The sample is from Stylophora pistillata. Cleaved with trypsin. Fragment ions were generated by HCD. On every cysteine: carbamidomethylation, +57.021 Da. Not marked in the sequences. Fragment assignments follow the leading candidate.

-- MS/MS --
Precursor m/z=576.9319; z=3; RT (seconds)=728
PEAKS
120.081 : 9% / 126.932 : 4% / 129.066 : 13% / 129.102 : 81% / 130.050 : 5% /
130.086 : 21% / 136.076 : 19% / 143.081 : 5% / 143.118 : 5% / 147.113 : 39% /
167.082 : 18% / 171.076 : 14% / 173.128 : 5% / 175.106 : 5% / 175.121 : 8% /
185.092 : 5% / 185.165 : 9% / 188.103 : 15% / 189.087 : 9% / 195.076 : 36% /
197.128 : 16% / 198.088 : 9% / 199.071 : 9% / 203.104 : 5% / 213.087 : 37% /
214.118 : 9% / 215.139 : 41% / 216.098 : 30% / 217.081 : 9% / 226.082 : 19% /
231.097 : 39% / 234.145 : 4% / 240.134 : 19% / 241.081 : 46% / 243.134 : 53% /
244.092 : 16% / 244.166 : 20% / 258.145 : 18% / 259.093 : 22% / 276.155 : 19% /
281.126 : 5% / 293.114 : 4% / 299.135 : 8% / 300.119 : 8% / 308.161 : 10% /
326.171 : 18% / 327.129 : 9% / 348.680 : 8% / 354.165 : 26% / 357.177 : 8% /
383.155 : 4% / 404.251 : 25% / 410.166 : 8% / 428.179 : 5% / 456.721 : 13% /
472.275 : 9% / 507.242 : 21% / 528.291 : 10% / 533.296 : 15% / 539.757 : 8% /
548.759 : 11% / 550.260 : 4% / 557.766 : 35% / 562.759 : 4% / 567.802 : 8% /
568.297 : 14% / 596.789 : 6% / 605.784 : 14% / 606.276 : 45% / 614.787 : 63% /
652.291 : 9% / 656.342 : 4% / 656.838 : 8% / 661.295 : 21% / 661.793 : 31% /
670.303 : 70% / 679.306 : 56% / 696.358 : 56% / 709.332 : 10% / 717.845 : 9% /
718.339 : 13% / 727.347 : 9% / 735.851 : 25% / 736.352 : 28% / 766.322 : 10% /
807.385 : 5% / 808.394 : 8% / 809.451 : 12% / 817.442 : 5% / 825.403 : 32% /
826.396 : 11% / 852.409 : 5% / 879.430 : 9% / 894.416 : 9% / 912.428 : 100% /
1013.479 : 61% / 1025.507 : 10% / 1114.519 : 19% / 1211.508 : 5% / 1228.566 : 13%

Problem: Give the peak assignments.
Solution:
mz,ion
129.10,y1-H2O
130.09,y1-NH3
136.08,immonium Y
147.11,y1
171.08,int(TS-H2O)
175.11,int(TT-CO)
185.09,int(TT-H2O)
188.10,int(NT-CO)
189.09,int(TS)
198.09,int(NT-H2O)
199.07,int(SE-H2O)
203.10,int(TT)
215.14,int(EL-CO)
216.10,int(NT)
217.08,int(SE)
226.08,int(EN-H2O)
231.10,a2
241.08,b2-H2O
243.13,int(EL)
244.09,int(EN)
258.15,y2-H2O
259.09,b2
276.16,y2
293.11,int(EY)
348.68,y5++
354.17,b3-H2O
357.18,int(LEN)
404.25,y3
456.72,y7++
507.24,y8++
533.30,y4
548.76,y9-H2O++
557.77,y9++
605.78,y10-H2O++
606.28,y10-NH3++
614.79,y10++
670.30,y11-H2O++
679.31,y11++
696.36,y5
727.35,y12-NH3++
735.85,y12++
736.35,y12++ 13C
807.39,y6-H2O
825.40,y6
894.42,y7-H2O
912.43,y7
1013.48,y8
1114.52,y9
1228.57,y10

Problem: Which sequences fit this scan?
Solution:
  EELENTTSEYEKEK (very high)

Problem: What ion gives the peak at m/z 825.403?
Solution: The m/z 825.403 peak is y6, meaning the last 6 residues (EYEKEK), charge 1+.